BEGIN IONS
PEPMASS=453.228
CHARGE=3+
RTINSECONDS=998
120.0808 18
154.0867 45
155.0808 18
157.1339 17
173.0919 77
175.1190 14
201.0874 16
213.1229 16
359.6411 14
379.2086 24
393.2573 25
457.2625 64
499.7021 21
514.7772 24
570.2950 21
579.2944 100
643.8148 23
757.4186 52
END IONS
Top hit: AEEDRPPSLSTR
Est. probability: 99%
Modified residues: none
Elemental formula: C55H92N18O22
Monoisotopic mass: 1356.6634 Da
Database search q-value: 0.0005
Measured neutral mass: 1356.662 Da
Peptide ends: one end was not made by the enzyme
Order taken from the database: P6-T11
Ion assignments: 173.0919 = a2, 175.1190 = y1, 201.0874 = b2, 379.2086 = y7++, 457.2625 = y8++, 514.7772 = y9++, 570.2950 = y10-H2O++, 579.2944 = y10++, 643.8148 = y11++, 757.4186 = y7

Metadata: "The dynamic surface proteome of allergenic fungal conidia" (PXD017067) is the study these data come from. Recorded for this sample: material: resting conidia. Enzymatic digestion was performed using trypsin. Data were collected on Q Exactive.